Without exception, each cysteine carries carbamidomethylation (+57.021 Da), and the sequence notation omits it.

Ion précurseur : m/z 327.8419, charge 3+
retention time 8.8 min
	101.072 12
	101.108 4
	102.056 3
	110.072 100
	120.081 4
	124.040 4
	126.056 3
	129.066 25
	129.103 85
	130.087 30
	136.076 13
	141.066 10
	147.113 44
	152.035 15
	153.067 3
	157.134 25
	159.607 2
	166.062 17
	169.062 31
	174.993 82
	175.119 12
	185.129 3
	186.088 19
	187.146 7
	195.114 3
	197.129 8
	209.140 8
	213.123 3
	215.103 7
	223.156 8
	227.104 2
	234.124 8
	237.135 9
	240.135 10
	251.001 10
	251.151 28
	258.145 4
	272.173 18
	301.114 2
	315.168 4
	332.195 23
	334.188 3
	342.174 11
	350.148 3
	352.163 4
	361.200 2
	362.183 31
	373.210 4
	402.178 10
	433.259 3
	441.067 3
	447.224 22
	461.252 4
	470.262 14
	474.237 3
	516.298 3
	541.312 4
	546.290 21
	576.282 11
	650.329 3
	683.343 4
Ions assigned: 147.113 (y1) | 332.195 (y3) | 447.224 (y4) | 546.290 (y5) | 683.343 (y6) | 342.174 (y6^2) | 186.088 (b2) | 650.329 (b6) | 129.103 (y1-H2O) | 130.087 (y1-NH3) | 258.145 (y2-NH3) | 315.168 (y3-NH3) | 169.062 (b2-NH3) | 301.114 (DGQ internal) | 352.163 (HVD internal) | 101.072 (Imm-Q) | 101.108 (Imm-K) | 110.072 (Imm-H)
Candidate sequences:
  GQLHVDGQK [99%]
Modifications: none
Elemental formula: C41H68N14O14
Monoisotopic mass: 980.5039 Da
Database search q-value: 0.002
Protein: Phosphoribosylformylglycinamidine synthase (PFAS, O15067)

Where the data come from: This one is from Homo sapiens. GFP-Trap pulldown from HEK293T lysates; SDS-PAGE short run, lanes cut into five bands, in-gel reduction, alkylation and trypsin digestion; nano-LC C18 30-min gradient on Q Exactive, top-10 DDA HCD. Conditions of this sample: strain: HEK293T; material: cell lysate; genotype: transient expression of GFP; treatment: GFP bait (control); medium: DMEM with 10% fetal bovine serum; extract: GFP-Trap pulldown. Enzyme: trypsin. Precursors were fragmented using HCD; instrument: Orbitrap Fusion Lumos.